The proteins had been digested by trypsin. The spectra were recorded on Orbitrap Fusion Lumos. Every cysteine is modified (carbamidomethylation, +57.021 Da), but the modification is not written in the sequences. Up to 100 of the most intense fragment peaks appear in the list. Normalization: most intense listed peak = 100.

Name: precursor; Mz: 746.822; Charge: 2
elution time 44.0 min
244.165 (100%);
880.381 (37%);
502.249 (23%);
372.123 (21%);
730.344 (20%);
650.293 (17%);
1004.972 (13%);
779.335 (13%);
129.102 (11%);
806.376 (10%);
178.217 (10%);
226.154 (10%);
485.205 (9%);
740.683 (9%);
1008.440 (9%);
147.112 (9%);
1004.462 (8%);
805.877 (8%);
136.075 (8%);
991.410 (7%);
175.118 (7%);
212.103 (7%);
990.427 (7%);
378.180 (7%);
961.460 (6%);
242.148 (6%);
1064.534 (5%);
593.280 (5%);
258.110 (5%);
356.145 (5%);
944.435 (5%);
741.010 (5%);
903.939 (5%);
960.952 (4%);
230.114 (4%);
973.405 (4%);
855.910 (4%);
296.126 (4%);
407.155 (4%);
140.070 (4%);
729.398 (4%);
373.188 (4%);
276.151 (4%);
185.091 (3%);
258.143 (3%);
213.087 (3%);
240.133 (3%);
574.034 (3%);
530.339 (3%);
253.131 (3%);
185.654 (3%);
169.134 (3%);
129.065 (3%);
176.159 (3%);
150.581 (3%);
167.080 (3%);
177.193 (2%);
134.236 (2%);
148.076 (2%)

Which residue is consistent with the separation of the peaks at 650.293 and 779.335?
gap=129.042; residue=glutamate (E); residue mass=129.043

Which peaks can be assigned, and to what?
y1+ = 147.112; y3+ = 378.180; y6+ = 650.293; y7+ = 779.335; y8+ = 880.381; y9+ = 1008.440; b3+ = 372.123; b4+ = 485.205; y1-H2O+ = 129.102; y9-H2O+ = 990.427; y9-NH3+ = 991.410; a2+ = 213.087; internal-MLQ = 373.188

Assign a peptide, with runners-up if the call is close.
[Gln->pyro-Glu]-QEMLQTEGSQCAK, 0.99

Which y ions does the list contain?
y1, y3, y6, y7, y8 and y9.

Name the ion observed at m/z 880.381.
That's y8+ at m/z 880.381, in other words the last 8 residues (TEGSQCAK), charge 1+.